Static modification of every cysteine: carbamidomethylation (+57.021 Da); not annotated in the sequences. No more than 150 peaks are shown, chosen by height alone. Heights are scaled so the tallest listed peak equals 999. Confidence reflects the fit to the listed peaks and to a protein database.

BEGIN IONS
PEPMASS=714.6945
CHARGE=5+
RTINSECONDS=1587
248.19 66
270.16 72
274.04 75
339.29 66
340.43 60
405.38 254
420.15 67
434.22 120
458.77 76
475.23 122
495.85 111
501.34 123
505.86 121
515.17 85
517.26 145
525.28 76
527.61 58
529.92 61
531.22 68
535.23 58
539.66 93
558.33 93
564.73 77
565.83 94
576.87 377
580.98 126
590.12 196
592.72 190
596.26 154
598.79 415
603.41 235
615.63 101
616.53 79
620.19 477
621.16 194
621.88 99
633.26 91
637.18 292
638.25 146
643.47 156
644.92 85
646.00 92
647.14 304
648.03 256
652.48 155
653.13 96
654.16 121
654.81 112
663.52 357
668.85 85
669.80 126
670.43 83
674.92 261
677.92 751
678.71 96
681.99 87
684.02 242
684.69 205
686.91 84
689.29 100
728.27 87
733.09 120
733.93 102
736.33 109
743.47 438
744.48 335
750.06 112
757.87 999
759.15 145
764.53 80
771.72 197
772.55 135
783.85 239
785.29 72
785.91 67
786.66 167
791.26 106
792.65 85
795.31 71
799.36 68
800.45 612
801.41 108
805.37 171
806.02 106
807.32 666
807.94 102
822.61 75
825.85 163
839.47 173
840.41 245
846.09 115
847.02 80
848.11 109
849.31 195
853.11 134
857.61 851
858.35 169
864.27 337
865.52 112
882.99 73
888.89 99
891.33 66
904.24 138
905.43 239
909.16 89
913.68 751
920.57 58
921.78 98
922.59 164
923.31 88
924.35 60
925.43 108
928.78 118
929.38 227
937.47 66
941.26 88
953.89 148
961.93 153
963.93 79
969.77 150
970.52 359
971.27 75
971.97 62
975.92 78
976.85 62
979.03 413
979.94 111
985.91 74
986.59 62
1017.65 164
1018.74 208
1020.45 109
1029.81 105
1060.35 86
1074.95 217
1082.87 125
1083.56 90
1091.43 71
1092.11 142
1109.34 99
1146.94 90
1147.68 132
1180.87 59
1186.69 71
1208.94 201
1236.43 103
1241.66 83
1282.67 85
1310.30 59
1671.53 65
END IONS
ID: NCETHKDDQLICVNENGGCEQYCSDHTGTK
Match confidence: 0.90
Mods: only the fixed ones; Share of listed intensity explained: 27%; Order taken from the database: N1-Q9, E15-N16, Q21-Y22, C23-G28, T29-K30
Ion assignments: y2 (248.19), y5-18 (525.28), b9(2+) (564.73), y10(2+) (598.79), y11(2+) (663.52), b11(2+) (677.92), y12(2+) (743.47), b12(2+) (757.87), y14(2+) (800.45), b13(2+) (807.32), y15(2+) or y22(3+) (857.61), b14(2+) (864.27), y8 (905.43), y16(2+) (921.78), y17(2+) (979.03), b16(2+) (985.91), b10 (1241.66)

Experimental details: Species: Homo sapiens. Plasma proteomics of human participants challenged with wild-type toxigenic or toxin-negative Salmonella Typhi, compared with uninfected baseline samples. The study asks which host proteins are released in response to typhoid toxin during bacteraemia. The sample: material: blood plasma, immunodepleted of 14 abundant proteins. Protease used: trypsin. Data were collected with CID fragmentation on LTQ Orbitrap Elite. Fragment masses are of low resolution, good to about 0.5 m/z.